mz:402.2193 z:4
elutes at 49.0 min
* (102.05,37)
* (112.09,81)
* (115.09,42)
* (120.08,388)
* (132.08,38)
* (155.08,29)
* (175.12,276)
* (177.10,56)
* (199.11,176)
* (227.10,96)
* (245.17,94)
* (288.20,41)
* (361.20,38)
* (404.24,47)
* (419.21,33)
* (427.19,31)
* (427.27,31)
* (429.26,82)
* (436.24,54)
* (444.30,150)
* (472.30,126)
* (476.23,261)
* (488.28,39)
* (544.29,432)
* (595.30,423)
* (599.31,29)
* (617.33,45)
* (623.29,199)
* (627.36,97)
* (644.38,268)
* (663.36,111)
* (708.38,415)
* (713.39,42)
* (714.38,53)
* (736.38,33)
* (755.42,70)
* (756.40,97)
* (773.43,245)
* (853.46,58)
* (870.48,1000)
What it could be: {"GFRDFLPEAEIRR": "high"}
Modifications: none | Mass error: +3.6 ppm | Backbone bonds with an ion: 8 of 12 | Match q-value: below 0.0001 | Protein: Histidine--tRNA ligase (hisS, A0AAE6M688) | Observed mass: 1604.848 Da
Ions assigned: y1 (175.12) | y3 (444.30) | y5 (644.38) | y6 (773.43) | y7 (870.48) | b3 (361.20) | b4 (476.23) | b5 (623.29) | b6 (736.38) | y5-NH3 (627.36) | y6-H2O (755.42) | y6-NH3 (756.40) | y7-NH3 (853.46) | a2 (177.10) | a5 (595.30) | a6 (708.38) | int PE-CO (199.11) | int PE (227.10) | int FRD (419.21) | imm E (102.05) | imm R-NH3 (112.09) | imm F (120.08)

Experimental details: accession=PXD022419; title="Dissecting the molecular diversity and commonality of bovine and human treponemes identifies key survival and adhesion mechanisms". Sample details: material: cell pellet. Digestion of the proteins employed trypsin. Data acquired on Q Exactive.